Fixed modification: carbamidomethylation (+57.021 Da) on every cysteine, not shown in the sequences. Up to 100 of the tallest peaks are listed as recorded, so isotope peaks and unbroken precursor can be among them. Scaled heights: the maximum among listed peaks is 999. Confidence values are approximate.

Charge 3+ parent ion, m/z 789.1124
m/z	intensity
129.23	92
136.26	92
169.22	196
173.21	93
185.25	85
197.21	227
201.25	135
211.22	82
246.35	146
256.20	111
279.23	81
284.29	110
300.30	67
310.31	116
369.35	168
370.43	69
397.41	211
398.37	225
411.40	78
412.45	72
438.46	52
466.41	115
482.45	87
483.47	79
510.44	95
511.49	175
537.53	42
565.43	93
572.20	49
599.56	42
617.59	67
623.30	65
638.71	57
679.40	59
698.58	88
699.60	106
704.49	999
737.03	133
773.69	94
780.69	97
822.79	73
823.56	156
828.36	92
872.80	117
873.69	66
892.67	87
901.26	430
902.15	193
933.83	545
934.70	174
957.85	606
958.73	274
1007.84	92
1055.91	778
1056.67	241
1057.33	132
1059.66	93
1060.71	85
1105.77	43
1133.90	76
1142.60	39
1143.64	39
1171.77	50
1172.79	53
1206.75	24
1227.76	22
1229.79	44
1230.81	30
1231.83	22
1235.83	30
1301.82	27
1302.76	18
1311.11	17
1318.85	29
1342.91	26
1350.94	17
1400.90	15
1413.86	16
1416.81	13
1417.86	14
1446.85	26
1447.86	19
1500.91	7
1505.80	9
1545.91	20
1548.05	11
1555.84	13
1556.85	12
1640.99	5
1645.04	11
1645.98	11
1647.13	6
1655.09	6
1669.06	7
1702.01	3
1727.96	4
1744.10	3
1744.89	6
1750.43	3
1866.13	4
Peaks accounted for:
  246.35 y2
  699.60 y6
  1171.77 y11
  1416.81 y13
  773.69 y14 2+
  822.79 y15 2+
  872.80 y16 2+
  901.26 y17 2+
  957.85 y18 2+
  638.71 y18 3+
  1055.91 y20 2+
  704.49 y20 3+
  1133.90 y22 2+
  256.20 b3
  565.43 b6
  129.23 a2 or y1-H2O
  1417.86 y13 isotope
Proposed peptide: VGVPVLGVVENMSGLSQPLKDVK (prob. 99%)
PTMs: none | Formula: C105H181N27O32S | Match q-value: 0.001 | Source protein: Cytosolic Fe-S cluster assembly factor NBP35 (NBP35, Q8H1Q2) | Organism: Arabidopsis thaliana | Observed mass: 2364.315 Da | Order not shown by the fragments: G2-V3, P4-V5, N11-M12, S13-Q17, P18-D21, V22-K23

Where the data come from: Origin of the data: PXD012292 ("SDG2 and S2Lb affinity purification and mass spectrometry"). Species: Arabidopsis thaliana. The sample: material: seedlings; time: 10 days old. Peptides were produced with trypsin as the protease. Mass spectrometer used: Orbitrap Fusion. MS2 resolution: low (0.5 m/z tolerance).